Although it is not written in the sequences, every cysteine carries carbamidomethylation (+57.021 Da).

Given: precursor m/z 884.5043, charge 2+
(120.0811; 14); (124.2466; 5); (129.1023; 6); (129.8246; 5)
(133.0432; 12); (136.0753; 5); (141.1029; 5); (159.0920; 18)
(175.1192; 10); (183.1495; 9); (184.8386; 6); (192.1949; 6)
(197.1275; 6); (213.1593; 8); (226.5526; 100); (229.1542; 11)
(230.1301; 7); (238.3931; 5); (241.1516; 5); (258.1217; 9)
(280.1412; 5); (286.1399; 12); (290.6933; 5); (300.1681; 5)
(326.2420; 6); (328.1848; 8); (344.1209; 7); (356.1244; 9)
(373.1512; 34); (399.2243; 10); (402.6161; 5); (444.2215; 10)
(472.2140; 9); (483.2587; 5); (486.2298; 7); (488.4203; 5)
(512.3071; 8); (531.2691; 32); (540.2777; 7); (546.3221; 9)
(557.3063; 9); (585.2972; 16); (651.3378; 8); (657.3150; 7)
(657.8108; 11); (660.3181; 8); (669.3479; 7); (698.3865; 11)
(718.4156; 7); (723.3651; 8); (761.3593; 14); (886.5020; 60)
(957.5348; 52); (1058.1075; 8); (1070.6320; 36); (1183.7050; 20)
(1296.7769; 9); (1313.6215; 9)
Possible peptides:
1) WADVLLIAPATANTIAK: firm
Mods: none
Molecular formula: C82H134N20O23
Matched intensity: 48%
Bonds covered: 9 of 16
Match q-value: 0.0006
Protein match: Coenzyme A biosynthesis bifunctional protein CoaBC (coaBC, A0AAE5XBG9)
Position in protein: 75-91
Organism: Fervidobacterium changbaicum
Neutral mass: 1766.994 Da
Fragment annotation: 546.3221 y5, 718.4156 y7, 886.5020 y9, 957.5348 y10, 1070.6320 y11, 1183.7050 y12, 1296.7769 y13, 258.1217 b2, 373.1512 b3, 472.2140 b4, 585.2972 b5, 698.3865 b6, 129.1023 y1-H2O, 230.1301 a2, 444.2215 a4, 557.3063 a5, 286.1399 int. ADV, 326.2420 int. VLL, 328.1848 int. DVL, 399.2243 int. ADVL, 159.0920 immonium W

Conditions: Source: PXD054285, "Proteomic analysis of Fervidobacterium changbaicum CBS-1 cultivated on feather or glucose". The sample derives from Fervidobacterium changbaicum. The sample: strain: CBS-1; genome: CP026721. Cleavage enzyme: trypsin. Instrument of acquisition: Orbitrap Exploris 480.